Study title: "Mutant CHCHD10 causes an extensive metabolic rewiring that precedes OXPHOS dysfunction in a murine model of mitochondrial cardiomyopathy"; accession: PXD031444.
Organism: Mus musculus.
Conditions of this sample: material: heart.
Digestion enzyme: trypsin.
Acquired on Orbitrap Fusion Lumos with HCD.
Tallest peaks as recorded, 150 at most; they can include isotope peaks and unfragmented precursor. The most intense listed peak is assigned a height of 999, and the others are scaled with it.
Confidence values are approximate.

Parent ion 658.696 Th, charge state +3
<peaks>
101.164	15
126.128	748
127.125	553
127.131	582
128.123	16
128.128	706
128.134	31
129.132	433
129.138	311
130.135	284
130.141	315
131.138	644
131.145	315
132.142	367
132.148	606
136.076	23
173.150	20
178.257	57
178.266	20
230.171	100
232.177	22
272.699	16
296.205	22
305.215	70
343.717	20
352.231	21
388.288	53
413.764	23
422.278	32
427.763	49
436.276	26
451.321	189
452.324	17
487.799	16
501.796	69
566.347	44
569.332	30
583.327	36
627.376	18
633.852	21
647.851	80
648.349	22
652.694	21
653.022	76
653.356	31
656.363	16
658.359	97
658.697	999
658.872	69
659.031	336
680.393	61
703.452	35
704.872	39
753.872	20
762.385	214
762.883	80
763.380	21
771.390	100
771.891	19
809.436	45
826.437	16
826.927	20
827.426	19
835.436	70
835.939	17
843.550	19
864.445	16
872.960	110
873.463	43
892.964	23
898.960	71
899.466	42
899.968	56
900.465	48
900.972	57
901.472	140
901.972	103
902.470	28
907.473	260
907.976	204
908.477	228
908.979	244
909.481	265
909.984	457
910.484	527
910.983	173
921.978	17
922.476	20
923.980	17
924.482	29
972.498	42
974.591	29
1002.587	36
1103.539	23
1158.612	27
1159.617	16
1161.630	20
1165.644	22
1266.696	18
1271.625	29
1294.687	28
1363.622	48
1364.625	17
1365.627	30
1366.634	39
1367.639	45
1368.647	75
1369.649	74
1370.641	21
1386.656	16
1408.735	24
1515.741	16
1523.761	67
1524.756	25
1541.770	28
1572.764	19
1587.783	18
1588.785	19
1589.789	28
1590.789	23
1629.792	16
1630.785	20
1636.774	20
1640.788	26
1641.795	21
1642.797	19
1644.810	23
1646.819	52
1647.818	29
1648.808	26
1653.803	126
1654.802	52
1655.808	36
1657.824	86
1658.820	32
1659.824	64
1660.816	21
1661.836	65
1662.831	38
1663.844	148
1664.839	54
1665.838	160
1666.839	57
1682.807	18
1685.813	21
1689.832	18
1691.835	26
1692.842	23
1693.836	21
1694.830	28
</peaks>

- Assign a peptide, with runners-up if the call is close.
  RK[TMTpro]NPAMYENDK[TMTpro] - 0.99

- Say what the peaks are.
  126.128 [tag reporter], 127.125 [tag reporter], 127.131 [tag reporter], 128.123 [tag reporter], 128.128 [tag reporter], 128.134 [tag reporter], 129.132 [tag reporter], 129.138 [tag reporter], 130.135 [tag reporter], 130.141 [tag reporter], 131.138 [tag reporter], 131.145 [tag reporter], 132.142 [tag reporter], 132.148 [tag reporter], 136.076 [Y immonium], 305.215 [tag ion], 343.717 [b3-NH3++], 352.231 [b3++], 427.763 [b5-NH3++], 436.276 [b5++], 451.321 [y1], 452.324 [y1 isotope], 501.796 [b6++], 566.347 [y2], 583.327 [b7++], 647.851 [b8++], 648.349 [b8++ isotope], 652.694 [precursor-H2O+++], 653.022 [precursor-NH3+++], 653.356 [precursor-NH3+++ isotope], 658.697 [precursor+++], 659.031 [precursor+++ isotope], 680.393 [y3], 703.452 [b3], 704.872 [b9++], 753.872 [b10-NH3++], 762.385 [b10++], 762.883 [b10++ isotope], 763.380 [b10++ 2nd isotope], 809.436 [y4], 972.498 [y5], 974.591 [a6], 1002.587 [b6], 1103.539 [y6], 1165.644 [b7], 1266.696 [a8], 1271.625 [y8], 1294.687 [b8], 1368.647 [y9-NH3], 1369.649 [y9-NH3 isotope], 1370.641 [y9-NH3 2nd isotope], 1408.735 [b9], 1523.761 [b10], 1524.756 [b10 isotope]

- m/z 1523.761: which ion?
  It is b10 at m/z 1523.761: the first 10 residues (RKNPAMYEND), charge 1+.